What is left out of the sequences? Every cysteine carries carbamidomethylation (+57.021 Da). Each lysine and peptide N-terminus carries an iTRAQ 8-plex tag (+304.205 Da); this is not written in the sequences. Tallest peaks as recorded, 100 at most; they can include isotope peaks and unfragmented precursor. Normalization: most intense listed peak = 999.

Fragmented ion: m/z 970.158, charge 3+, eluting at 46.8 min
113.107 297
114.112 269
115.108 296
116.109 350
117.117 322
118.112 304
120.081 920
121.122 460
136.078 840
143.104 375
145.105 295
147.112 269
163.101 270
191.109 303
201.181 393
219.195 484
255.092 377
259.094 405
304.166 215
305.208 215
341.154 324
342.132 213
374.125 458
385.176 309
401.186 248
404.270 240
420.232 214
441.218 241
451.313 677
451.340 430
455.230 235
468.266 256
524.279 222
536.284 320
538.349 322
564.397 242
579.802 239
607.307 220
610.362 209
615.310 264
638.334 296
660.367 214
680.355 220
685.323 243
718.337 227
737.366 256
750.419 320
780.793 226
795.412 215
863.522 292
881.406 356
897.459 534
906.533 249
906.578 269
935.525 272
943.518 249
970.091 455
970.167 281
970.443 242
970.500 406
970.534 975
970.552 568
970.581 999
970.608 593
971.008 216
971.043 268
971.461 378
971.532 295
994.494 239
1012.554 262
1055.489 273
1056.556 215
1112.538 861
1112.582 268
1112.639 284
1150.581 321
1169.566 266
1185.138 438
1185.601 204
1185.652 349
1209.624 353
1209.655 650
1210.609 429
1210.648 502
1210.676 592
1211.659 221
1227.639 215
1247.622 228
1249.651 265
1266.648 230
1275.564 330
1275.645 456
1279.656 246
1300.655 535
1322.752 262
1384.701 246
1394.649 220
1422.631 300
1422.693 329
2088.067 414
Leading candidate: MVAAGAEHSAAITEDGVLYGWGWGR (very likely)
PTMs: only the fixed ones
Monoisotopic mass: 2907.4281 Da
Explained intensity: 18%
Bonds covered: 9 of 24
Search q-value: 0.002
Precursor neutral mass: 2907.452 Da
Order taken from the database: M1-H8, I12-T13, E14-D15, G16-V17, G20-R25
Matched peaks: 113.11 -> tag reporter; 114.11 -> tag reporter; 115.11 -> tag reporter; 116.11 -> tag reporter; 117.12 -> tag reporter; 118.11 -> tag reporter; 121.12 -> tag reporter; 136.08 -> Imm-Y; 401.19 -> y3-NH3; 536.28 -> b8(2+); 579.80 -> b9(2+); 615.31 -> b10(2+); 718.34 -> y6; 881.41 -> y7; 994.49 -> y8; 1150.58 -> y10; 1247.62 -> y11-H2O; 1300.66 -> b11; 1394.65 -> y12

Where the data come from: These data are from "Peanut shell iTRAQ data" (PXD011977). Source species: Arachis hypogaea. Sample details: run type: fraction series; material: shell; extract: high-pH reversed-phase peptide fraction; itraq channels: mixed treatment conditions. The protease here was trypsin. The data come from TripleTOF 5600.